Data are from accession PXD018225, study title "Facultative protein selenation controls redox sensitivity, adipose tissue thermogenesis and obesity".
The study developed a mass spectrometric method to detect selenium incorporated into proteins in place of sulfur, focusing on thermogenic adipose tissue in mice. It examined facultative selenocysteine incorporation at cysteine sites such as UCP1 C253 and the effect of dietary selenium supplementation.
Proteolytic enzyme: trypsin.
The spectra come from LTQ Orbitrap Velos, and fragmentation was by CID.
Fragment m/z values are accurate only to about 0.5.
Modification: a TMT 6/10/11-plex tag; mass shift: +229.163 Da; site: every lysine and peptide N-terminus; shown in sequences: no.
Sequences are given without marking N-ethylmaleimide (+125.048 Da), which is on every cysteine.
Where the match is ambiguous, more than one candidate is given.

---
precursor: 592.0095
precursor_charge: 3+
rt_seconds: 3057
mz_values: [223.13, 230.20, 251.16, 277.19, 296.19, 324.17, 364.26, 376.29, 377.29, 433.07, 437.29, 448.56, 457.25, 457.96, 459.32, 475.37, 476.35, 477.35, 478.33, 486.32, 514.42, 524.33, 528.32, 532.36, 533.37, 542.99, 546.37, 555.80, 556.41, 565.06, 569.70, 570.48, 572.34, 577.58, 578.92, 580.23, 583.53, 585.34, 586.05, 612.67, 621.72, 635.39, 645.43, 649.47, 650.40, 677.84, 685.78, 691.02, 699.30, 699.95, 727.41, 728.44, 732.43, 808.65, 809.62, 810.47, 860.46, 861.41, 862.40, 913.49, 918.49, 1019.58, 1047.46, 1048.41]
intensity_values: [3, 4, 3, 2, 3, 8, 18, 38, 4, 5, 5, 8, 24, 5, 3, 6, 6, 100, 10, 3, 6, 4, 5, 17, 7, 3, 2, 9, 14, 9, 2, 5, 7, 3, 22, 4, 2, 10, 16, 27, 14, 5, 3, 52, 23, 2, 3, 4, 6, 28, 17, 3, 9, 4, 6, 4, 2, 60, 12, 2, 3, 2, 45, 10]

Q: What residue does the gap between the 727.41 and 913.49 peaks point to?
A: The spacing of 186.08 matches tryptophan (W), whose residue mass is 186.08.

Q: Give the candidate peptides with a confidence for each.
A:
1. ANAVFEWHITK | very strong, 99%

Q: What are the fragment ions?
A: 364.26 (y4(2+)), 376.29 (y1), 377.29 (y1 isotope), 457.25 (y5(2+)), 459.32 (y2-18), 477.35 (y2), 478.33 (y2 isotope), 486.32 (b3), 524.33 (b7(2+)), 572.34 (y3-18), 585.34 (b4), 586.05 (prec-18(3+)), 649.47 (b9(2+)), 699.95 (b10(2+)), 727.41 (y4), 728.44 (y4 isotope), 732.43 (b5), 861.41 (b6), 862.40 (b6 isotope), 913.49 (y5), 1047.46 (b7), 1048.41 (b7 isotope)

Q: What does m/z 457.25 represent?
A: The peak at m/z 457.25 is assigned to y5(2+), which represents the last 5 residues (WHITK), charge 2+.